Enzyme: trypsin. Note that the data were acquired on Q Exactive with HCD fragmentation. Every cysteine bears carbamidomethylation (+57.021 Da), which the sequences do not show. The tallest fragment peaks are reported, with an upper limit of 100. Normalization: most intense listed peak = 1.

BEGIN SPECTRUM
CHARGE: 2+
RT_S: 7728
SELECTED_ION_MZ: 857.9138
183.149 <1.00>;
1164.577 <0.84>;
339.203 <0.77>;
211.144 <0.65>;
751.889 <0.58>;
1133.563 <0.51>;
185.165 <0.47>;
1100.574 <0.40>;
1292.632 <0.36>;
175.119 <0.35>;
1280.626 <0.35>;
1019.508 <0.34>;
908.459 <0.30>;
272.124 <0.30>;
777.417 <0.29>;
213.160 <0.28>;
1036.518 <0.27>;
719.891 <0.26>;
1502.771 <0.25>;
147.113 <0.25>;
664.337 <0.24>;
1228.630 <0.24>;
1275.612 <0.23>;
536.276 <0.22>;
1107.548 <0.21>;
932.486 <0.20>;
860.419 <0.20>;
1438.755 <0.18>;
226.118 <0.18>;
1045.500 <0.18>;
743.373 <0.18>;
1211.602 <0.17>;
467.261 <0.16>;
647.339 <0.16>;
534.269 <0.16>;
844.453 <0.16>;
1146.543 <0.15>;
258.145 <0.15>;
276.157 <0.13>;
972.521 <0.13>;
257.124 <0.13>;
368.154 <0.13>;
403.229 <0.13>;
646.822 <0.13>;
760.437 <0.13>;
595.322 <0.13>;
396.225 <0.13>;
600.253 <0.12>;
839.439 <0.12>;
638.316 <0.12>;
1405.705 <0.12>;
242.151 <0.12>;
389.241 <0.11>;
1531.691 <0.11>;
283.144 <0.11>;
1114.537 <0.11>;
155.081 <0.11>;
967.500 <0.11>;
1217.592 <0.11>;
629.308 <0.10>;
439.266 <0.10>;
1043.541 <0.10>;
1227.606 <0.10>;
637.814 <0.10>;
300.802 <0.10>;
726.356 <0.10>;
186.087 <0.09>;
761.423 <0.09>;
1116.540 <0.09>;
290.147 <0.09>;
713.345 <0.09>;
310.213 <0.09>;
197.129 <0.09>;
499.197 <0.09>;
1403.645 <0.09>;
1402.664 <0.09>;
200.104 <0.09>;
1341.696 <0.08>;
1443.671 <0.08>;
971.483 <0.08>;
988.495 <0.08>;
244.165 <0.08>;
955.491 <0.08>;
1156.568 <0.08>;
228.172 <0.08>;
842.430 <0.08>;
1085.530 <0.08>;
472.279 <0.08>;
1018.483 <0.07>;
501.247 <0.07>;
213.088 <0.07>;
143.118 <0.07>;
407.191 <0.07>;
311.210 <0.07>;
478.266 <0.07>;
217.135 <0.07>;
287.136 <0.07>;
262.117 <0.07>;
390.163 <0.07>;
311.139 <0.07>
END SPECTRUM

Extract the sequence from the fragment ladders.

Precursor m/z 857.9138 at 2+ works out to 1713.813 Da neutral mass.

y ions: C-terminus first, starting mass water plus a proton (19.018):
y1 175.119: +156.101 = R
y2 290.147: +115.028 = D
y3 403.229: +113.082 = L/I
y4 534.269: +131.040 = M
y6 760.437: +226.168 = a mass that would fit L/I + L/I
y8 932.486: +172.049 = maybe D + G; order not shown
y9 1019.508: +87.022 = S
y10 1133.563: +114.055 = N
y11 1280.626: +147.063 = F
The gap from the last y ion to the whole peptide (MH+) is 434.19, which corresponds to an unassigned stretch

Combined: (434.19 Da)FNS(172.049 Da)(226.168 Da)MLDR. These steps give only the mass of each gap. Read L as L or I.

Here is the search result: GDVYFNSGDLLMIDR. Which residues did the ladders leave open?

The gap of 434.19 is GDVY, calculated 434.180.
The gap of 172.049 is GD, calculated 172.048.
The gap of 226.168 is LL, calculated 226.168.
The peptide's calculated mass is 1713.803 Da.

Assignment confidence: 99%
Fragment assignments: 1133.563 = y10 | 175.119 = y1 | 1280.626 = y11 | 1019.508 = y9 | 272.124 = b3 | 932.486 = y8 | 534.269 = y4 | 403.229 = y3 | 760.437 = y6 | 1116.540 = y10-NH3 | 290.147 = y2 | 713.345 = y12-H2O²⁺
Looks chimeric with: IVPLQGAQMLQM[+15.9949]LEK, charge 2, m/z 857.97; its peaks: 147.113 = y1 | 213.160 = b2 | 276.157 = y2 | 310.213 = b3 | 389.241 = y3 | 536.276 = y4 | 664.337 = y5 | 777.417 = y6 | 908.459 = y7 | 1036.518 = y8 | 1107.548 = y9 | 1164.577 = y10 | 1292.632 = y11 | 1502.771 = y13